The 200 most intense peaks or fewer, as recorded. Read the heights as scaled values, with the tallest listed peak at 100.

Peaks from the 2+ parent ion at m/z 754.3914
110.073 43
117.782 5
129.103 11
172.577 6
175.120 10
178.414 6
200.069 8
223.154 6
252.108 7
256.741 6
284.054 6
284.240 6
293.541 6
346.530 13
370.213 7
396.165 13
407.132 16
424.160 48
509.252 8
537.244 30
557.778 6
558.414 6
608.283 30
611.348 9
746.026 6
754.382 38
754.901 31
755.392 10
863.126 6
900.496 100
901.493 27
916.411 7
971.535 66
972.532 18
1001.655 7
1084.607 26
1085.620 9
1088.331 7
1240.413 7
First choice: (+57.02)-DNHLAPGQQTTLR
Confidence: 0.20
Alternative assignments: D(+57.02)NHLAPGQQTTLR (0.10); DNH(+57.02)LAPGQQTTLR (0.10)
Neutral mass: 1506.768 Da
Ion assignments, assuming the first:
- 110.073: imm(H)
- 175.120: y1
- 396.165: a3
- 407.132: b3-NH3
- 424.160: b3
- 509.252: a4
- 537.244: b4
- 608.283: b5
- 611.348: y11++
- 900.496: y8
- 901.493: y8 isotope
- 971.535: y9
- 972.532: y9 isotope

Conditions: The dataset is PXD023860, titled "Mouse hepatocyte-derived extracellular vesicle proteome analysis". The sample was sourced from Mus musculus. Recorded for this sample: strain: AML12; material: extracellular vesicles from hepatocyte conditioned medium; genotype: wild type; medium: serum-free medium; time: 48 h conditioning; extract: ultracentrifugation EV pellet. Peptides were generated by digestion with trypsin. Recorded on Q Exactive.